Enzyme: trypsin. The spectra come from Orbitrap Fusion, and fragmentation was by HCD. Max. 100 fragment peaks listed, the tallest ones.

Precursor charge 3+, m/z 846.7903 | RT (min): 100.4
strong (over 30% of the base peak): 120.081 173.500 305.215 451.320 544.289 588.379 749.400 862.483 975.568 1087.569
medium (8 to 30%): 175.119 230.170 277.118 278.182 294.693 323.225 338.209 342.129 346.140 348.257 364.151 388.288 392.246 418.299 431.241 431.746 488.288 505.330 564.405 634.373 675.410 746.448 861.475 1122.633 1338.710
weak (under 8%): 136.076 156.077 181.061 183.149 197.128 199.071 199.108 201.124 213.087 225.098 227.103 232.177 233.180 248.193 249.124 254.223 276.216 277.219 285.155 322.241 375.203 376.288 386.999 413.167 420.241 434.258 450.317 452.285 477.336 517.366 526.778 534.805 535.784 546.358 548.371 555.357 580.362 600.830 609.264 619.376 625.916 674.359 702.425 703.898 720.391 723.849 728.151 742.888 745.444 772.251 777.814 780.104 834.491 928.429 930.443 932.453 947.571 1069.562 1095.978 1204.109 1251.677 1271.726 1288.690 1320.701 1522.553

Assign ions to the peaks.
120.08 -> immonium F, 199.11 -> int PE-CO, 201.12 -> int SL, 225.10 -> int SH, 227.10 -> int PE, 249.12 -> int FE-CO, 277.12 -> int FE, 294.69 -> y2^2+, 305.22 -> tag ion, 338.21 -> y3^2+, 342.13 -> int PED, 346.14 -> int FES-H2O, 364.15 -> int FES, 392.25 -> b1, 413.17 -> int PEDA, 431.24 -> y5^2+, 451.32 -> y1, 477.34 -> a2, 505.33 -> b2, 544.29 -> y7^2+, 588.38 -> y2, 600.83 -> y8^2+, 634.37 -> b3, 675.41 -> y3, 746.45 -> y4, 749.40 -> b4, 834.49 -> a5, 861.48 -> y5, 862.48 -> b5, 947.57 -> a6, 975.57 -> b6, 1069.56 -> y7-H2O, 1087.57 -> y7, 1122.63 -> b7, 1251.68 -> b8, 1320.70 -> b9-H2O, 1338.71 -> b9

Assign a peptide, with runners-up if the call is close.
(tmtpro)-SLEDLIFESLPEDASHK(tmtpro)
Match confidence: confident

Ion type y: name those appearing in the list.
y1, y2, y3, y4, y5, y7 and y8.